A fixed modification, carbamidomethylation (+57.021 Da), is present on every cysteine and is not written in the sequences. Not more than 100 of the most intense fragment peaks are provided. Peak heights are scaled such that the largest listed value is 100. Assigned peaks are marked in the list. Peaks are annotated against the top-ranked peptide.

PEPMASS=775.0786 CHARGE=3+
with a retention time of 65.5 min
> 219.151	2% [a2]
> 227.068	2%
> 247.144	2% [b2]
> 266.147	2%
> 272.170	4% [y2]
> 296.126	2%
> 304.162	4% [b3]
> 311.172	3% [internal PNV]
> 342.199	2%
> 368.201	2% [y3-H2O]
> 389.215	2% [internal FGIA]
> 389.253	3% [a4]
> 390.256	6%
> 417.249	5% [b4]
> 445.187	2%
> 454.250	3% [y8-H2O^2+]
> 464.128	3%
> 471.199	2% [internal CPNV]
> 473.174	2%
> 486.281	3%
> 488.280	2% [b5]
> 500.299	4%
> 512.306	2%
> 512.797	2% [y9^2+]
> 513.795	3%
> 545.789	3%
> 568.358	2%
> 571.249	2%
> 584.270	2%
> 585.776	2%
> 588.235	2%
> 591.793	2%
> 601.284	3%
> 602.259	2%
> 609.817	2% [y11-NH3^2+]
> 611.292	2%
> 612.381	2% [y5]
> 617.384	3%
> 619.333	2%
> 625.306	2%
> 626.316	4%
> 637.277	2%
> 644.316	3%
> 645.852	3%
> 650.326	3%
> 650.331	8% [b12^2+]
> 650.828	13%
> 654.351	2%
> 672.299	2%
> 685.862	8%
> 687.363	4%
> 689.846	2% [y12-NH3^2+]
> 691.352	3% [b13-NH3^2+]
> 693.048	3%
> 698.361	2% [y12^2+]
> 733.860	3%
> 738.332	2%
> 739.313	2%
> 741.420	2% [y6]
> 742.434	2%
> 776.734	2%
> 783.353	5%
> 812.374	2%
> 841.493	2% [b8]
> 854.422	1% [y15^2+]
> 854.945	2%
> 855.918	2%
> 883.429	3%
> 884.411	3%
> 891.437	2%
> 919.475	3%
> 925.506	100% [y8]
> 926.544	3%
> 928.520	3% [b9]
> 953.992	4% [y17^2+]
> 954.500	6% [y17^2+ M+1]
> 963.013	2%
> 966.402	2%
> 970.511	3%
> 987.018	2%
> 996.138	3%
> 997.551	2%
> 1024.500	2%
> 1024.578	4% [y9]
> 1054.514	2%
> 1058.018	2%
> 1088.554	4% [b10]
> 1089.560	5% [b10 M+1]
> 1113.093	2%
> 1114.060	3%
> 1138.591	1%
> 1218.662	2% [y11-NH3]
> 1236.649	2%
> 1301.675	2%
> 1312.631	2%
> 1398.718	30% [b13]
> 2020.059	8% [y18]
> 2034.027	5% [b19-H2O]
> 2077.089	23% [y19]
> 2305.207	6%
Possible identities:
1. VFGIAKPQSCPNVPSEILNPR, high, 99%
Elemental formula: C103H167N29O30S | Precursor error: -0.6 ppm | Backbone bonds with an ion: 13 of 20 | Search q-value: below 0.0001 | Source protein: Phosphoenolpyruvate carboxykinase (ATP) (pckA, A5FK68) | Location: 471-491 | Precursor neutral mass: 2322.214 Da

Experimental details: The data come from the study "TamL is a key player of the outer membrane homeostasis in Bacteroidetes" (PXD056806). Sample organism: Flavobacterium johnsoniae. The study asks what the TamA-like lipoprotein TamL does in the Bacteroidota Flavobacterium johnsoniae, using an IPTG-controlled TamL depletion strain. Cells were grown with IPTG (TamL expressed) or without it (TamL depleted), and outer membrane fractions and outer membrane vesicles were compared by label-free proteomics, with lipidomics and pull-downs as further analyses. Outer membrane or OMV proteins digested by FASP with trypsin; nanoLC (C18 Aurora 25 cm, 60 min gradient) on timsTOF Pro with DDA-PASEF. Recorded for this sample: medium: CYE medium. The proteins were cleaved with trypsin. Which instrument? timsTOF Pro.